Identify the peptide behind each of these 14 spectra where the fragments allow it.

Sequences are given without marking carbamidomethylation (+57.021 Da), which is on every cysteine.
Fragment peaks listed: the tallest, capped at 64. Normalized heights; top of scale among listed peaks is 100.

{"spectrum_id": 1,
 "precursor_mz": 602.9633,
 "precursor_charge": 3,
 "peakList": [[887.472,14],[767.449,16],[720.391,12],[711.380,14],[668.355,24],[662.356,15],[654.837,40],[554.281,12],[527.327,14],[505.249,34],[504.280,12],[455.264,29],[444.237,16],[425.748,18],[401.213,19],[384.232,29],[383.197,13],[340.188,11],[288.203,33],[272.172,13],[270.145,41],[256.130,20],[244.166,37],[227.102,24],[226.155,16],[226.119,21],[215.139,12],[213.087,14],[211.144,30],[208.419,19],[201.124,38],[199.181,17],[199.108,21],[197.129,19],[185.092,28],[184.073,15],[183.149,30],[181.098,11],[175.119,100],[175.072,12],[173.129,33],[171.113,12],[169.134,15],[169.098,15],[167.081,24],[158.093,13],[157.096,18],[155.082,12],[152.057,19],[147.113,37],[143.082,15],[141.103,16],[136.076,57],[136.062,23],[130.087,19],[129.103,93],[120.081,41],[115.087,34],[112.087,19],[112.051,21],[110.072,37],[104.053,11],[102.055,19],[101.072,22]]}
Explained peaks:
- y1 +R, 175.119
- y3 +PE, 401.213
- y6 +PIR, 767.449
- y6²⁺, 384.232
- b2 +SS, 175.072
- y1-NH3, 158.093
- y3-H2O, 383.197
- y7-H3PO4²⁺, 425.748
- y13-H3PO4²⁺, 711.380
- b3-H2O, 270.145
- b13-H3PO4²⁺, 654.837
- imm. E, 102.055
- imm. R-NH3, 112.087
Call: SSLLTGANDT[Phospho]PIRPER
ID confidence: 75%
Also possible: SSLLT[Phospho]GANDTPIRPER (10%)
Precursor neutral mass: 1805.868 Da

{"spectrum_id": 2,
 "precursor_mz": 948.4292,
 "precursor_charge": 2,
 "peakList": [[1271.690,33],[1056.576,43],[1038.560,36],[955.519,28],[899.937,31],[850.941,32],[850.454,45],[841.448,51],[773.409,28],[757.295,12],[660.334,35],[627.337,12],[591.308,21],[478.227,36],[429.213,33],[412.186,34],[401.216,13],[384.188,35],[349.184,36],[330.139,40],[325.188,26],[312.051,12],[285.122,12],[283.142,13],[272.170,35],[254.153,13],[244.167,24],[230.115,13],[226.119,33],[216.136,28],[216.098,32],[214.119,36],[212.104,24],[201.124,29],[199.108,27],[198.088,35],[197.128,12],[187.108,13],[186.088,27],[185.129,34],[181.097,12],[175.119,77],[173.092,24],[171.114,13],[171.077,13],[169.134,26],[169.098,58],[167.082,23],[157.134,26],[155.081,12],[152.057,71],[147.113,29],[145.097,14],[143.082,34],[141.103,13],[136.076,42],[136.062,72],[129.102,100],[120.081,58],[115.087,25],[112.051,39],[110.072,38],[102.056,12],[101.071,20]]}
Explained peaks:
- y1 +R, 175.119
- y3 +SS, 349.184
- y4 +E, 478.227
- y5 +I, 591.308
- b3 +GSA, 216.098
- b4 +N, 330.139
- b5 +V, 429.213
- y6-H3PO4, 660.334
- y7-H3PO4, 773.409
- b3-H2O, 198.088
- b5-NH3, 412.186
- a5, 401.216
- imm. E, 102.056
Call: GSANVSKT[Phospho]SLIS[Phospho]IESSR
ID confidence: 50%
Also possible: GSANVSKTS[Phospho]LIS[Phospho]IESSR (30%); GSANVS[Phospho]KTSLIS[Phospho]IESSR (15%)
Precursor neutral mass: 1894.844 Da

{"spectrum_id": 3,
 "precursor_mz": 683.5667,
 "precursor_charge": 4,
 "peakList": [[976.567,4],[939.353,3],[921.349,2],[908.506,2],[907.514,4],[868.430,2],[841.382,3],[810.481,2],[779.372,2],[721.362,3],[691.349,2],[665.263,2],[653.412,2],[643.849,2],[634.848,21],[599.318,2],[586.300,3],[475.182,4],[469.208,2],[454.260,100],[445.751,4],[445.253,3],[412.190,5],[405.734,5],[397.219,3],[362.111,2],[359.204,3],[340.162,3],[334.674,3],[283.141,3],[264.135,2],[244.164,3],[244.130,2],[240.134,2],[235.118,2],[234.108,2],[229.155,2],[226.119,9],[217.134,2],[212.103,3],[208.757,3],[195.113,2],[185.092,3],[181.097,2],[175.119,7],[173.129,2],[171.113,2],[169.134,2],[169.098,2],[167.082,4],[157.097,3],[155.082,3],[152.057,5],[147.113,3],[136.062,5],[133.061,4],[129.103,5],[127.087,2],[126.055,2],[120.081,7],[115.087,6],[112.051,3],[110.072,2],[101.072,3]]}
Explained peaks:
- y1 +R, 175.119
- y7²⁺, 405.734
- y8 +P, 907.514
- y8²⁺, 454.260
- y12²⁺, 691.349
- b9, 939.353
- y7-NH3²⁺, 397.219
- y8-H2O²⁺, 445.253
- y8-NH3²⁺, 445.751
- b9-H3PO4, 841.382
- b9-H2O, 921.349
- int GP-CO, 127.087
- int GP, 155.082
- int SP-CO, 157.097
- int SP-H2O, 167.082
- int SP, 185.092
- int PP, 195.113
- int PQ, 226.119
- int GPQ, 283.141
- int PFDD, 475.182
- imm. Q, 101.072
- imm. F, 120.081
Call: DRAS[Phospho]PTSSGPQVSPFDDPPPRPTSR
ID confidence: 60%
Also possible: DRASPTS[Phospho]SGPQVSPFDDPPPRPTSR (10%); DRASPT[Phospho]SSGPQVSPFDDPPPRPTSR (10%); DRASPTSS[Phospho]GPQVSPFDDPPPRPTSR (5%)
Precursor neutral mass: 2730.238 Da

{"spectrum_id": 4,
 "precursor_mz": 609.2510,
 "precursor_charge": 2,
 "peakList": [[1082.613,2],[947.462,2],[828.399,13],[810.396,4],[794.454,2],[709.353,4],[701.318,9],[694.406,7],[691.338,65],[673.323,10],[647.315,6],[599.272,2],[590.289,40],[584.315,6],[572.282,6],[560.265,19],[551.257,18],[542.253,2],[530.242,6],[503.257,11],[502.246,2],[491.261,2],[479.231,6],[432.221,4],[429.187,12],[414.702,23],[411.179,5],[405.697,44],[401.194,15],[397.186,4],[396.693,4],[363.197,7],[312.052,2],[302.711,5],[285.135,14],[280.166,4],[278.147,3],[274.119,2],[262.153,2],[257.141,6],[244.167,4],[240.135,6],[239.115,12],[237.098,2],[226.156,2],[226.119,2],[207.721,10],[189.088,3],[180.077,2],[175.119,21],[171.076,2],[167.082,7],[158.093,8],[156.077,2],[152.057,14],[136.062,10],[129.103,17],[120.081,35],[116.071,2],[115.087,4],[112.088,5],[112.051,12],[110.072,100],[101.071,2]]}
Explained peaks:
- y1 +R, 175.119
- y2 +S, 262.153
- y3 +T, 363.197
- b4, 429.187
- b5 +T, 530.242
- y1-NH3, 158.093
- y4-H3PO4, 432.221
- y5-H3PO4, 503.257
- y6-H3PO4, 590.289
- y7-H3PO4, 691.338
- y8-H3PO4, 828.399
- y8-H3PO4²⁺, 414.702
- b3-H2O, 274.119
- b4-H2O, 411.179
- a4, 401.194
- parent-H3PO4²⁺, 560.265
- int TS-H2O, 171.076
- int TS, 189.088
- int HT, 239.115
- int FH-CO, 257.141
- int FH, 285.135
- int HTSA, 397.186
- imm. H, 110.072
- imm. R-NH3, 112.088
- imm. F, 120.081
Call: SGFHTSAS[Phospho]TSR
ID confidence: 80%
Also possible: SGFHTS[Phospho]ASTSR (10%)
Precursor neutral mass: 1216.487 Da

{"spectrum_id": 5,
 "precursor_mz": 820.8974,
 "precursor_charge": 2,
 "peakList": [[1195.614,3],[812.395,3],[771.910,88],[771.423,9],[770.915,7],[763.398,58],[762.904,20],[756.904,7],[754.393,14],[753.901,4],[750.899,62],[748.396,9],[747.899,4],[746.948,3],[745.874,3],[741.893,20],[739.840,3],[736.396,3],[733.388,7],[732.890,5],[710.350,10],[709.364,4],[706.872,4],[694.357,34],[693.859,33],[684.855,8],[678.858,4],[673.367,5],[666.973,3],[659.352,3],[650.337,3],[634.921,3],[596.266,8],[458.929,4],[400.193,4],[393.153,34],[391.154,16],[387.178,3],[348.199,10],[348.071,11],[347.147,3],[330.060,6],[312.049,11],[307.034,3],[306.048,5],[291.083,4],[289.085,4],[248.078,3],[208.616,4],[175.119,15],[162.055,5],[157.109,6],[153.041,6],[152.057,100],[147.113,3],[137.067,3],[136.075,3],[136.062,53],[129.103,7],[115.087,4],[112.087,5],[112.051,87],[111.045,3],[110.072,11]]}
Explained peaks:
- y1 +R, 175.119
- y7, 673.367
- y1-H2O, 157.109
- y14-H3PO4²⁺, 650.337
- y15-H3PO4²⁺, 693.859
- b4-H2O, 400.193
- b15-H3PO4²⁺, 684.855
- parent-H3PO4²⁺, 771.910
- parent-NH3²⁺, 812.395
- imm. R-NH3, 112.087
- y15-H3PO4²⁺ iso1, 694.357
Call: RSSSVAGS[Phospho]RPGLSGSR
ID confidence: 40%
Also possible: RSSS[Phospho]VAGSRPGLSGSR (15%); RSS[Phospho]SVAGSRPGLSGSR (10%); RS[Phospho]SSVAGSRPGLSGSR (10%)
Precursor neutral mass: 1639.780 Da

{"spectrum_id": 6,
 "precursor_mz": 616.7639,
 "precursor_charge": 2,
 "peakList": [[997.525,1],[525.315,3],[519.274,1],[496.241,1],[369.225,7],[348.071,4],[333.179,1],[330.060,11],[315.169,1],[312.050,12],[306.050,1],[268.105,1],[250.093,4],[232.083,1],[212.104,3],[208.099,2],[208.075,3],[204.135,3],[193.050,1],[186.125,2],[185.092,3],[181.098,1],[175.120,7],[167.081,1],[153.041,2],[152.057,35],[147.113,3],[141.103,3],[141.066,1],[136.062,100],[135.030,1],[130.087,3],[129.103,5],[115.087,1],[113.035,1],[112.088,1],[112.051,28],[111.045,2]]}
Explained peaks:
- y1 +K, 147.113
- y2 +G, 204.135
- y3 +E, 333.179
- y4 +Y, 496.241
- y1-H2O, 129.103
- y1-NH3, 130.087
- y2-H2O, 186.125
- y3-H2O, 315.169
- b2-H3PO4, 185.092
Call: TT[Phospho]PNGSVYEGK
ID confidence: 80%
Also possible: T[Phospho]TPNGSVYEGK (10%)
Precursor neutral mass: 1231.513 Da

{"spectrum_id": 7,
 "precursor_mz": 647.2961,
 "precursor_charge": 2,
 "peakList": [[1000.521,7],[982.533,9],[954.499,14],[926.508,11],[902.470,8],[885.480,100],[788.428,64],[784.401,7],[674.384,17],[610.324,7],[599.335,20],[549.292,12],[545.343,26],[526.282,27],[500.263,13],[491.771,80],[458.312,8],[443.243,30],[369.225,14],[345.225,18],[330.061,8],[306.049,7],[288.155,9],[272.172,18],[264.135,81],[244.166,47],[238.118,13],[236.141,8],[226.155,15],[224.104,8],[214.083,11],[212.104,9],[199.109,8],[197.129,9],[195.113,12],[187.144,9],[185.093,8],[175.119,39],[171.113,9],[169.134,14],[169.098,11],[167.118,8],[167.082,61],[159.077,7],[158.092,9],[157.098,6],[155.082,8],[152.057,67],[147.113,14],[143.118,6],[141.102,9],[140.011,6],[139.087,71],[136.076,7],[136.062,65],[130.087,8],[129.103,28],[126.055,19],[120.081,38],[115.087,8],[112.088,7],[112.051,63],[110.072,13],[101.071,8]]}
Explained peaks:
- y1 +R, 175.119
- y3 +GL, 345.225
- y4 +I, 458.312
- y5 +S, 545.343
- y6 +E, 674.384
- y7 +N, 788.428
- y8 +P, 885.480
- y8²⁺, 443.243
- y9 +P, 982.533
- y9²⁺, 491.771
- y1-NH3, 158.092
- y10-H3PO4²⁺, 526.282
- b3-H3PO4, 214.083
- imm. R-NH3, 112.088
Call: SGS[Phospho]PPNESIGLR
ID confidence: 98%
Also possible: -
Mods: phosphorylation on S3
Elemental formula: C50H85N16O22P
Precursor neutral mass: 1292.578 Da
Stretches of unproven order: S1-S3, G10-L11

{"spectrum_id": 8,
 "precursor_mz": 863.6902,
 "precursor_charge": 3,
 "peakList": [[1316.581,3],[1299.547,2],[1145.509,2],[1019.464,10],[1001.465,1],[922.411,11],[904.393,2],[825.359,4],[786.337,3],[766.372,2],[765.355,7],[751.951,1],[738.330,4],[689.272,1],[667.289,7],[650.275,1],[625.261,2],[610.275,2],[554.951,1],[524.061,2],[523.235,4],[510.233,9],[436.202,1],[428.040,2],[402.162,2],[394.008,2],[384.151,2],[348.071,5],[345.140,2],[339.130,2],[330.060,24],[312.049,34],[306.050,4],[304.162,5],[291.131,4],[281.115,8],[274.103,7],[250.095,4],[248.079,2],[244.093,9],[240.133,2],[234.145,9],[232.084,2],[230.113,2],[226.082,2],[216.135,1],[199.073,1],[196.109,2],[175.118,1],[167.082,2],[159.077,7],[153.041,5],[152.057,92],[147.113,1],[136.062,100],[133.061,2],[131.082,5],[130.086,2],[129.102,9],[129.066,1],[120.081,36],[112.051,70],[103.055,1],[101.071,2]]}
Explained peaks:
- y1 +K, 147.113
- y2 +S, 234.145
- y4 +SD, 436.202
- y5 +S, 523.235
- y7 +GS, 667.289
- y8 +A, 738.330
- y9 +S, 825.359
- y10 +P, 922.411
- y11 +P, 1019.464
- y11²⁺, 510.233
- b2 +SA, 159.077
- b3 +D, 274.103
- b4 +Q, 402.162
- y1-H2O, 129.102
- y1-NH3, 130.086
- y2-H2O, 216.135
- y10-H2O, 904.393
- y13-H3PO4, 1145.509
- y15-H3PO4, 1316.581
- b4-H2O, 384.151
- a2, 131.082
- imm. Q, 101.071
Call: SADQSTAGDTQIGNGS[Phospho]PPSAGSSSDSK
ID confidence: 90%
Also possible: -
Mods: phosphorylation on S16
Elemental formula: C97H158N31O50P
Precursor neutral mass: 2588.049 Da
Stretches of unproven order: S1-A2, S5-S16, G21-S22, S24-D25

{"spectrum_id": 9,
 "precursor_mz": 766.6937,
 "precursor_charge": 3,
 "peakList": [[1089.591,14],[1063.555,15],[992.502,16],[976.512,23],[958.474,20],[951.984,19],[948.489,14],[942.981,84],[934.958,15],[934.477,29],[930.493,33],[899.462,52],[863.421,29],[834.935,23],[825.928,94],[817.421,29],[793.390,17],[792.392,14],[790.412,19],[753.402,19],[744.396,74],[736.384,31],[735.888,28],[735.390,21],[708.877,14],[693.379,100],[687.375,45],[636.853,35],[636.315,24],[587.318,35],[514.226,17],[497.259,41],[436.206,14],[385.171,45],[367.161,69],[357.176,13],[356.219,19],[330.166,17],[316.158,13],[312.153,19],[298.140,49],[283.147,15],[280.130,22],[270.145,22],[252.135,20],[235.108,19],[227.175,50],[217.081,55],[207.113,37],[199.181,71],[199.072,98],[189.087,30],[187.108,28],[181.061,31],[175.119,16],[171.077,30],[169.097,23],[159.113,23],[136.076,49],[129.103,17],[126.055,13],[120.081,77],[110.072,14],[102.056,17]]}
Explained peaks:
- y5, 497.259
- y7 +PV, 693.379
- y12²⁺, 636.315
- y15²⁺ +NTV, 793.390
- b2 +ES, 217.081
- y10-H3PO4, 930.493
- y12-H3PO4²⁺, 587.318
- y13-H3PO4²⁺, 636.853
- y14-H3PO4²⁺, 687.375
- y15-H3PO4²⁺, 744.396
- y16-H3PO4²⁺, 825.928
- y17-H3PO4²⁺, 899.462
- y18-H3PO4²⁺, 942.981
- y19-H3PO4²⁺, 992.502
- b2-H2O, 199.072
- b3-H2O, 298.140
- b4-H2O, 385.171
- a1, 102.056
- a2, 189.087
- int SV-CO, 159.113
- int PA, 169.097
- int SV, 187.108
- int SF-CO, 207.113
- int SF, 235.108
- imm. H, 110.072
- imm. F, 120.081
- imm. Y, 136.076
Call: ESVSFYNTVSRPAS[Phospho]PVGGHRA
ID confidence: 85%
Also possible: ESVSFYNTVS[Phospho]RPASPVGGHRA (15%)
Mods: phosphorylation on S14
Elemental formula: C96H149N30O34P
Precursor neutral mass: 2297.059 Da
Stretches of unproven order: E1-S2, V3-Y6, N7-V9, S10-S14, P15-V16, G17-A21

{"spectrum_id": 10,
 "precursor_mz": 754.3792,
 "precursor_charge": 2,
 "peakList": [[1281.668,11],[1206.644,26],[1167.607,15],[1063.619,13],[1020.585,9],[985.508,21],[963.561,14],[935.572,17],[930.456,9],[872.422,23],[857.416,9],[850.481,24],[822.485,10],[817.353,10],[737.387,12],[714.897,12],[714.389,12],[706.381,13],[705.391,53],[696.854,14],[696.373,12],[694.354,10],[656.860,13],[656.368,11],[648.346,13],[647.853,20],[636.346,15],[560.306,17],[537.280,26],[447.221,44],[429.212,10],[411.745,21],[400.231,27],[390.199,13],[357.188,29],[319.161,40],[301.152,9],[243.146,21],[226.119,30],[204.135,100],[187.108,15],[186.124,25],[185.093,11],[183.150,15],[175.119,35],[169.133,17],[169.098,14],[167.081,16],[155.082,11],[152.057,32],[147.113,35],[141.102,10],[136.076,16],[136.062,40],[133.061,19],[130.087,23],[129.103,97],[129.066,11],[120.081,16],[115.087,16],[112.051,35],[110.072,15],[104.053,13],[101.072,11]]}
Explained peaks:
- y1 +K, 147.113
- y2 +G, 204.135
- y3 +D, 319.161
- y4 +A, 390.199
- y5 +G, 447.221
- y6 +I, 560.306
- b3 +[Acetyl]-ASR, 357.188
- y1-H2O, 129.103
- y1-NH3, 130.087
- y2-H2O, 186.124
- y2-NH3, 187.108
- y3-H2O, 301.152
- y5-H2O, 429.212
- y7-NH3, 656.368
- b5-H3PO4, 537.280
- b6-H3PO4, 636.346
- b7-H3PO4, 737.387
- b7-H2O, 817.353
- b8-H3PO4, 850.481
- b8-H2O, 930.456
- b9-H3PO4, 963.561
- b10-H3PO4, 1020.585
- b12-H3PO4, 1206.644
- parent-H3PO4²⁺, 705.391
- int GA-CO, 101.072
- int GA, 129.066
Call: [Acetyl]-ASRPT[Phospho]VTIIGADGK
ID confidence: 95%
Also possible: -
Mods: acetylation on the N-terminus and phosphorylation on T5
Elemental formula: C61H107N18O24P
Precursor neutral mass: 1506.744 Da
Stretches of unproven order: A1-R3, P4-I8

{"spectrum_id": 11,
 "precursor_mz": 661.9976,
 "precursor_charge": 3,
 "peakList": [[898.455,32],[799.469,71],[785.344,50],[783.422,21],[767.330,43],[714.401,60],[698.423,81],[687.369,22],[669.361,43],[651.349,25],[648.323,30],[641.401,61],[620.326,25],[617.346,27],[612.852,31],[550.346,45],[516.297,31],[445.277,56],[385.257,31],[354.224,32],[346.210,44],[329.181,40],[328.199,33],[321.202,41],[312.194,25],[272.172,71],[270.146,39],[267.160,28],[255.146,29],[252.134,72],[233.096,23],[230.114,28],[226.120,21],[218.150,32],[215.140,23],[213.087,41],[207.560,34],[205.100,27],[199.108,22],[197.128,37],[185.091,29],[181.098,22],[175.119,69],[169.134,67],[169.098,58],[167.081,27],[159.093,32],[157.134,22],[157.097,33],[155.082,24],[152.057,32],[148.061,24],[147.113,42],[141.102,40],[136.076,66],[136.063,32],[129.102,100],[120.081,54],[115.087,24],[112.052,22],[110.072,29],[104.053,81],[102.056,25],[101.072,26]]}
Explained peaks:
- y1 +K, 147.113
- y2 +A, 218.150
- y3 +Q, 346.210
- y4 +V, 445.277
- y6 +PV, 641.401
- y6²⁺, 321.202
- y7 +G, 698.423
- y8 +T, 799.469
- b3²⁺ +KTS, 159.093
- b7, 785.344
- y1-H2O, 129.102
- y3-H2O, 328.199
- y3-NH3, 329.181
- b7-H3PO4, 687.369
- b7-H2O, 767.330
- int PAT-H2O, 252.134
- int PAT, 270.146
- imm. Q, 101.072
- imm. M, 104.053
Call: KTSTS[Phospho]SLPATMTGPVVQAK
ID confidence: 35%
Also possible: KTS[Phospho]TSSLPATMTGPVVQAK (25%); KTST[Phospho]SSLPATMTGPVVQAK (15%); KT[Phospho]STSSLPATMTGPVVQAK (15%)
Precursor neutral mass: 1982.971 Da

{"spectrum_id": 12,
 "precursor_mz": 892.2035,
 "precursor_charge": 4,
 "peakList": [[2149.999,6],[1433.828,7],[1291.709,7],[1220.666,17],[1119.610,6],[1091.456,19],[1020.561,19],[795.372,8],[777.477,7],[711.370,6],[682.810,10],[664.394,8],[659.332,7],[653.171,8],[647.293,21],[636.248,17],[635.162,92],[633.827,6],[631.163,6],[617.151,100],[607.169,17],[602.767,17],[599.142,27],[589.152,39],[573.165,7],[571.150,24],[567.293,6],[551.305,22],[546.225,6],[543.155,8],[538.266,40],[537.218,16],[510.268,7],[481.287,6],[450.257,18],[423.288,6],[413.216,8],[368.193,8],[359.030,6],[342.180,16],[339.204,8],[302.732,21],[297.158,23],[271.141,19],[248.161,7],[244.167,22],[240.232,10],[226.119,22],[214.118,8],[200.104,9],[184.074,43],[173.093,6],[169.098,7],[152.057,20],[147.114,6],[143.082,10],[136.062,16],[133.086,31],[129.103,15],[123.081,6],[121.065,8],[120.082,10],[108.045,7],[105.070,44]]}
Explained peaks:
- y1 +K, 147.114
- y2 +T, 248.161
- y4 +TT, 450.257
- y5 +T, 551.305
- y6 +L, 664.394
- y7 +L, 777.477
- y9 +NE, 1020.561
- y10 +V, 1119.610
- y11 +T, 1220.666
- y12 +A, 1291.709
- b7, 636.248
- y1-H2O, 129.103
- b7-H3PO4, 538.266
- b12-H2O, 1091.456
Call: SAGGS[Phospho]PVPTSTSIAAATAAAGAAALAAATVNELLTTTTK
ID confidence: 65%
Also possible: S[Phospho]AGGSPVPTSTSIAAATAAAGAAALAAATVNELLTTTTK (20%)
Precursor neutral mass: 3564.785 Da

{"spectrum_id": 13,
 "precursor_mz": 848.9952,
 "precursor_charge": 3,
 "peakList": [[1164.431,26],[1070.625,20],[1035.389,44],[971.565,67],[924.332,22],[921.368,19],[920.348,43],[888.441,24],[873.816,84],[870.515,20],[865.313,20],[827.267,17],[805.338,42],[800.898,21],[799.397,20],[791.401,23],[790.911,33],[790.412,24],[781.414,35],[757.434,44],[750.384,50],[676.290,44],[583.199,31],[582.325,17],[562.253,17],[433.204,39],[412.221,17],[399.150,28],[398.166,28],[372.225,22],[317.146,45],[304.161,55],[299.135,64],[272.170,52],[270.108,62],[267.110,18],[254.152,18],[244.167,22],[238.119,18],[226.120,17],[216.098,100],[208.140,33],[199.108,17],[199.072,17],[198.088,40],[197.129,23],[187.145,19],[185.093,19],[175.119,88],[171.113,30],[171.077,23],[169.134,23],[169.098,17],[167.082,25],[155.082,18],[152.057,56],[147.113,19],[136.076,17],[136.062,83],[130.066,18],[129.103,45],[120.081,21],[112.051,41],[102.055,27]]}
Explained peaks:
- y1 +R, 175.119
- y2 +E, 304.161
- y3 +E, 433.204
- y4 +E, 562.253
- y5 +N, 676.290
- y6 +E, 805.338
- y8 +DD, 1035.389
- y9 +E, 1164.431
- b2 +TN, 216.098
- b3 +T, 317.146
- y15-H3PO4²⁺, 873.816
- y16-H3PO4²⁺, 924.332
- b2-H2O, 198.088
- b2-NH3, 199.072
- b3-H2O, 299.135
- b4-H2O, 412.221
- b6-H2O, 582.325
- b8-NH3, 781.414
- int PGD, 270.108
- int PGDE, 399.150
- imm. E, 102.055
Call: TNTLGLTPGDES[Phospho]DEDDENEEER
ID confidence: 90%
Also possible: TNTLGLT[Phospho]PGDESDEDDENEEER (10%)
Mods: phosphorylation on S12
Elemental formula: C96H150N27O52P
Precursor neutral mass: 2543.964 Da
Stretches of unproven order: T1-N2, L4-D13

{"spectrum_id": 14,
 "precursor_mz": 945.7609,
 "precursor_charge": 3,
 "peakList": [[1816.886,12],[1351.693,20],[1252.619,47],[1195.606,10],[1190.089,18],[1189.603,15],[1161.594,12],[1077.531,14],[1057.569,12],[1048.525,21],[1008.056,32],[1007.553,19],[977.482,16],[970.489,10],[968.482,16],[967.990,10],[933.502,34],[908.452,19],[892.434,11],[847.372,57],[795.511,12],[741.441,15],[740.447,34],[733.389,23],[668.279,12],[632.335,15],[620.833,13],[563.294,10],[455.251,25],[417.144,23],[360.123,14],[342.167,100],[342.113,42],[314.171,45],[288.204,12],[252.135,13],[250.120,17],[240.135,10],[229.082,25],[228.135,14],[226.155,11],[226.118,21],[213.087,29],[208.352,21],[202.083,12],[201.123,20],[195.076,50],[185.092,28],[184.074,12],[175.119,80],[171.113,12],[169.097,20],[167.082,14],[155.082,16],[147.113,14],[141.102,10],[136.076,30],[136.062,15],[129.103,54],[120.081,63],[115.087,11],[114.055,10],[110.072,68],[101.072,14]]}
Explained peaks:
- y1 +R, 175.119
- y5, 632.335
- y6 +T, 733.389
- y8 +SI, 933.502
- y9 +D, 1048.525
- y10 +F, 1195.606
- y11 +G, 1252.619
- y12 +V, 1351.693
- y16²⁺, 908.452
- y22²⁺, 1189.603
- y17-H2O²⁺, 967.990
- y17-NH3²⁺, 968.482
- b2-H3PO4, 213.087
- b3-H3PO4, 360.123
- b4-H3PO4, 417.144
- int GPA, 226.118
- imm. Q, 101.072
- imm. H, 110.072
- imm. F, 120.081
Call: [Acetyl]-S[Phospho]TM[Oxidation]GPATVHPETHVGFDSITSQIER
ID confidence: 70%
Also possible: [Acetyl]-ST[Phospho]M[Oxidation]GPATVHPETHVGFDSITSQIER (25%)
Precursor neutral mass: 2834.261 Da

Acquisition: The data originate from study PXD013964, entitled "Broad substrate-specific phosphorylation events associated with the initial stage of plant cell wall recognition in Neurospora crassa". The sample is from Neurospora crassa. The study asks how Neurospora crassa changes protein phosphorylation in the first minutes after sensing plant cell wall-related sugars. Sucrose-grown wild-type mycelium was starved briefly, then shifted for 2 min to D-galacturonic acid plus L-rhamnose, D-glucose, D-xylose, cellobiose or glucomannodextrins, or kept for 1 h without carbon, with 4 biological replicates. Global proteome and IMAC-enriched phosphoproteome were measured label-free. Proteins were subjected to digestion with trypsin. Acquisition instrument: Q Exactive.